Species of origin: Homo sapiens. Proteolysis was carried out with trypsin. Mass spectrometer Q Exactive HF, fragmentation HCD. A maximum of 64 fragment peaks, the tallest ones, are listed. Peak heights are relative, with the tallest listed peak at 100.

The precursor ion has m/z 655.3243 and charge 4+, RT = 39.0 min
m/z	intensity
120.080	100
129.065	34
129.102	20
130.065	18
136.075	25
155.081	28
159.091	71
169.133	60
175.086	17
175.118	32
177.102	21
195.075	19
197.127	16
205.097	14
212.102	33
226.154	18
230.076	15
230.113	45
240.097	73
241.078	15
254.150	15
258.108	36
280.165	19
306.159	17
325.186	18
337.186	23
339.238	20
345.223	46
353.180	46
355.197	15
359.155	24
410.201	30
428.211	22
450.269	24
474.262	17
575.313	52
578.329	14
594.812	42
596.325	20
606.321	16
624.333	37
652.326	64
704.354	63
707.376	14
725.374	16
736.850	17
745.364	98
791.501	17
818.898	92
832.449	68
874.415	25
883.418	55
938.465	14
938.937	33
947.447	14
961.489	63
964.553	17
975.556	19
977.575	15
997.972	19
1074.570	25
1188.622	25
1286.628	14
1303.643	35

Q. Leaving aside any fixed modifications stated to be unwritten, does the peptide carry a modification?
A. No modifications to list.

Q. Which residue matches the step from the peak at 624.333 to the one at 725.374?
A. The peaks are 101.041 apart, matching threonine (T) with residue mass 101.048.

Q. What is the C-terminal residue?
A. R (arginine).

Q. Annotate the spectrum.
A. 175.118 (y1); 345.223 (y3); 474.262 (y4); 575.313 (y5); 704.354 (y6); 832.449 (y7); 961.489 (y8); 1074.570 (y9); 1188.622 (y10); 594.812 (y10++); 1303.643 (y11); 652.326 (y11++); 745.364 (y12++); 818.898 (y13++); 883.418 (y14++); 947.447 (y15++); 997.972 (y16++); 258.108 (b2); 428.211 (b4); 624.333 (b6); 725.374 (b7); 736.850 (y12-NH3++); 874.415 (y14-H2O++); 938.937 (y15-NH3++); 240.097 (b2-H2O); 241.078 (b2-NH3); 353.180 (b3-H2O); 410.201 (b4-H2O); 606.321 (b6-H2O); 707.376 (b7-H2O); 230.113 (a2); 155.081 (int. GP); 169.133 (int. PV-CO); 197.127 (int. PV); 230.076 (int. DN); 254.150 (int. GPV); 355.197 (int. GPVT); 359.155 (int. TQE); 120.080 (immonium F); 159.091 (immonium W)

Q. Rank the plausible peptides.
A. EQLGPVTQEFWDNLEKETEGLR
Confidence: firm, 99%